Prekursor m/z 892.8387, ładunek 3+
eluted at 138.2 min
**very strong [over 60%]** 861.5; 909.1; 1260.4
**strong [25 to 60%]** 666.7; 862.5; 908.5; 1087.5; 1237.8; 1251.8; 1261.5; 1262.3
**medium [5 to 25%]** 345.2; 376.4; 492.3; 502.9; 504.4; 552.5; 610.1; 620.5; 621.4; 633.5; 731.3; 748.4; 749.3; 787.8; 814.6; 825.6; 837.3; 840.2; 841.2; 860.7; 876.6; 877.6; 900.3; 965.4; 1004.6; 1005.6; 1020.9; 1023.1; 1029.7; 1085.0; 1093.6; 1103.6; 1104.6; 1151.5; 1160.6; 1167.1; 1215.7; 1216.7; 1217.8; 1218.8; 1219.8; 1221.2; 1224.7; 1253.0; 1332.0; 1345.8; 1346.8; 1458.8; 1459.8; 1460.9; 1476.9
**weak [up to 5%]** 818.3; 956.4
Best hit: [TMT6plex]-DFQQQQVLELK[TMT6plex]PMEQK[TMT6plex] (0.99)
Molecular formula: C111[13C]12H201N26[15N]3O34S; Monoisotopic mass: 2675.4925 Da; Precursor error: +0.7 ppm; Explained intensity: 48%; Protein match: Nesprin-2 (SYNE2, Q8WXH0); Protein's organism: Homo sapiens
Fragment ions:
  345.2 b1
  376.4 y1
  492.3 b2
  502.9 b6²⁺
  504.4 y2
  610.1 y6²⁺
  620.5 b3
  621.4 b3 M+1
  633.5 y3
  666.7 y7²⁺
  748.4 b4
  787.8 y9²⁺
  837.3 y10²⁺
  861.5 y5
  862.5 y5 M+1
  876.6 b5
  908.5 b11²⁺
  965.4 y12²⁺
  1004.6 b6
  1005.6 b6 M+1
  1087.5 b14²⁺
  1103.6 b7
  1104.6 b7 M+1
  1151.5 b15²⁺
  1167.1 y15²⁺
  1216.7 b8
  1218.8 y6
  1219.8 y6 M+1
  1332.0 y7
  1345.8 b9
  1458.8 b10

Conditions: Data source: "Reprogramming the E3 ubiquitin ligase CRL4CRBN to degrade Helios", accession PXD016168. Taxon: Homo sapiens. Sample conditions: run type: fraction series; strain: Jurkat; material: cells; health: T-cell acute lymphoblastic leukemia cell line; time: 4 hours; tmt channels: vehicle (DMSO) x3, ALV1 1 µM, ALV2 1 µM; fraction: 13. Digestion protease: trypsin. Instrument: Orbitrap Fusion Lumos (fragmentation by CID). Fragment m/z values are accurate only to about 0.5.